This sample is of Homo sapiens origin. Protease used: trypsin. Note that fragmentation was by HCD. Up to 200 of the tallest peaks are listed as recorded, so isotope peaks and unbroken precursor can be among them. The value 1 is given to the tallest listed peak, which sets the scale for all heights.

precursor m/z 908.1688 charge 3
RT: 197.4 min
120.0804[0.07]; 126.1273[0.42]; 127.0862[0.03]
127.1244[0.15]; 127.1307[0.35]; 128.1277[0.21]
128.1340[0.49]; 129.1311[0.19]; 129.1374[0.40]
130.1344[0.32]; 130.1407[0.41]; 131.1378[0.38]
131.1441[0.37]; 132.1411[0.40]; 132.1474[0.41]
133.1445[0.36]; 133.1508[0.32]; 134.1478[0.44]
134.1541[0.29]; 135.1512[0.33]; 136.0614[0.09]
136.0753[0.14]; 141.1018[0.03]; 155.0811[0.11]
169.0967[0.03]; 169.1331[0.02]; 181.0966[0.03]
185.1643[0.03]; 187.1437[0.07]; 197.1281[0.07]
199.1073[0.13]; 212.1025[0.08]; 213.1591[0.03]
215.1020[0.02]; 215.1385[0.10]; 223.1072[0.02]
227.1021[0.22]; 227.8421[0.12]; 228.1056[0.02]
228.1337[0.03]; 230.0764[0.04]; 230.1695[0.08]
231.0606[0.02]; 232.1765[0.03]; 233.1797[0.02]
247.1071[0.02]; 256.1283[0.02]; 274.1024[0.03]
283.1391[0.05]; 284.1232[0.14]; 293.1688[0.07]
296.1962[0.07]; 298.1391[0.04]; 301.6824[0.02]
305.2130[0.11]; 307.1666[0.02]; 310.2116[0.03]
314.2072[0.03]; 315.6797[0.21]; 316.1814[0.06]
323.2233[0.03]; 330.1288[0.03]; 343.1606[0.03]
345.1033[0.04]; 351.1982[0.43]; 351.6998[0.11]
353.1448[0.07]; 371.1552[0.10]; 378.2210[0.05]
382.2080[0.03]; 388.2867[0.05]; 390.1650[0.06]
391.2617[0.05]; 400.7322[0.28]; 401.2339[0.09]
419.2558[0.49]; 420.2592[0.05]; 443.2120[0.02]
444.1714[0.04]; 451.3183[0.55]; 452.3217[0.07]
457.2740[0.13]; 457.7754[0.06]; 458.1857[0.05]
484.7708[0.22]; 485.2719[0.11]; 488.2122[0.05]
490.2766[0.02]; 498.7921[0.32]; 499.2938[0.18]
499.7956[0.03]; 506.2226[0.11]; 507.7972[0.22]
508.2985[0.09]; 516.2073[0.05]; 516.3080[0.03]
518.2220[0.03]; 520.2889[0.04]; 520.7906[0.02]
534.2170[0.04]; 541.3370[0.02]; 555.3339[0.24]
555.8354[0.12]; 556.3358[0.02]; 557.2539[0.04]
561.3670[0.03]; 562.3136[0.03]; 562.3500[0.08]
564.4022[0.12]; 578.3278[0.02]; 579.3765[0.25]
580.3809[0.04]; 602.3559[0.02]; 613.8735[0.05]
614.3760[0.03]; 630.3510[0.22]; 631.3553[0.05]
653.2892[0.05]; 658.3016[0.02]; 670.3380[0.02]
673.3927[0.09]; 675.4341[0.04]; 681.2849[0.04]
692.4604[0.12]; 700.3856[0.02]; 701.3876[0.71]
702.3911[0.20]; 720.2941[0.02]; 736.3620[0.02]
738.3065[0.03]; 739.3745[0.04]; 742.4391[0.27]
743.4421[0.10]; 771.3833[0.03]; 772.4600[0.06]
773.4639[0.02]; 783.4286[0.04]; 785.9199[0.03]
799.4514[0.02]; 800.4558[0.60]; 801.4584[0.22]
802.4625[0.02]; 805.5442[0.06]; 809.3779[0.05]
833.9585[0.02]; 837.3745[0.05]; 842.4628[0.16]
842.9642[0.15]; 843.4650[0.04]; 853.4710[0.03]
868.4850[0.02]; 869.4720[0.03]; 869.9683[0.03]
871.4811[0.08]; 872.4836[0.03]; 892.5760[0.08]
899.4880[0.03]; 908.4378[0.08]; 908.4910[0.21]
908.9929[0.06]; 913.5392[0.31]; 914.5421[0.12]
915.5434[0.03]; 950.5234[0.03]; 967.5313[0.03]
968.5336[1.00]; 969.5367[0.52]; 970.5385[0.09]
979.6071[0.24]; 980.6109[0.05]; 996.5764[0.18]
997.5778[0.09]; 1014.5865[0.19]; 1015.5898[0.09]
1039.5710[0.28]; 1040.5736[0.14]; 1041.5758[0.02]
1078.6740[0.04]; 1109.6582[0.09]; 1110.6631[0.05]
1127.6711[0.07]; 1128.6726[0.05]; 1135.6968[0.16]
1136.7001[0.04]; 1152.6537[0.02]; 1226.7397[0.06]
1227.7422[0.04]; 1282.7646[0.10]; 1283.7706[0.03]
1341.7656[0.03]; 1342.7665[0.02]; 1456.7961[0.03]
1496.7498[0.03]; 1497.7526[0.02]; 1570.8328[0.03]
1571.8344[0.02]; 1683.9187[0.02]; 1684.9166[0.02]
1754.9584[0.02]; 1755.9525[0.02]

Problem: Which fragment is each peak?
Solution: 126.1273 reporter, 127.1244 reporter, 127.1307 reporter, 128.1277 reporter, 128.1340 reporter, 129.1311 reporter, 129.1374 reporter, 130.1344 reporter, 130.1407 reporter, 131.1378 reporter, 131.1441 reporter, 132.1411 reporter, 132.1474 reporter, 133.1445 reporter, 133.1508 reporter, 134.1478 reporter, 134.1541 reporter, 135.1512 reporter, 136.0753 Imm-Y, 141.1018 int(AP-CO), 169.0967 int(AP), 185.1643 int(VL-CO), 187.1437 int(LT-CO), 197.1281 int(LT-H2O), 199.1073 int(PE-CO), 212.1025 int(PN), 213.1591 int(VL), 215.1020 int(VD), 215.1385 int(LT), 227.1021 int(PE), 228.1056 int(PE)+i, 228.1337 int(NL), 230.0764 int(DN), 231.0606 int(DD), 283.1391 int(PNA), 296.1962 int(VLT-H2O), 298.1391 int(APE), 305.2130 whole tag, 314.2072 int(VLT), 330.1288 int(VDD), 343.1606 int(DNL), 345.1033 int(DDN), 382.2080 int(PNAV), 390.1650 int(PEY), 391.2617 a1, 419.2558 b1, 420.2592 b1+i, 443.2120 int(LVDD), 444.1714 int(VDDN), 451.3183 y1, 452.3217 y1+i, 458.1857 int(DDNL), 484.7708 y5²⁺, 485.2719 y5²⁺+i, 516.3080 b2, 518.2220 int(PEYQ), 520.2889 y6²⁺, 520.7906 y6²⁺+i, 561.3670 y2-H2O, 562.3500 y2-NH3, 579.3765 y2, 580.3809 y2+i, 602.3559 a3, 630.3510 b3, 631.3553 b3+i, 673.3927 a4, 701.3876 b4, 702.3911 b4+i, 742.4391 y3, 743.4421 y3+i, 772.4600 a5, 773.4639 a5+i, 783.4286 b5-NH3, 800.4558 b5, 801.4584 b5+i, 802.4625 b5+2i, 853.4710 y4-H2O, 871.4811 y4, 872.4836 y4+i, 913.5392 b6, 914.5421 b6+i, 915.5434 b6+2i, 950.5234 y5-H2O, 968.5336 y5, 969.5367 y5+i, 970.5385 y5+2i, 996.5764 b7-H2O, 997.5778 b7-H2O+i, 1014.5865 b7, 1015.5898 b7+i, 1039.5710 y6, 1040.5736 y6+i, 1041.5758 y6+2i, 1109.6582 b8-H2O, 1110.6631 b8-H2O+i, 1127.6711 b8, 1128.6726 b8+i, 1152.6537 y7, 1226.7397 b9, 1227.7422 b9+i, 1341.7656 b10, 1342.7665 b10+i, 1456.7961 b11, 1496.7498 y10, 1497.7526 y10+i, 1570.8328 b12, 1571.8344 b12+i, 1683.9187 b13, 1684.9166 b13+i, 1754.9584 b14, 1755.9525 b14+i

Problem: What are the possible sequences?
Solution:
1. [+304.2071]-NPNAVLTLVDDNLAPEYQK[+304.2071] [99%]

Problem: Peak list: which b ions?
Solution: b1, b2, b3, b4, b5, b6, b7, b8, b9, b10, b11, b12, b13 and b14.

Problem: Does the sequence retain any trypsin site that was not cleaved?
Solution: No.

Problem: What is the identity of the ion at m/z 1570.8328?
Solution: At m/z 1570.8328: b12, corresponding to the first 12 residues (NPNAVLTLVDDN), charge 1+.

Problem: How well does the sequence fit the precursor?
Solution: The theoretical value, m/z 908.1684, yields a relative error of +0.4 ppm.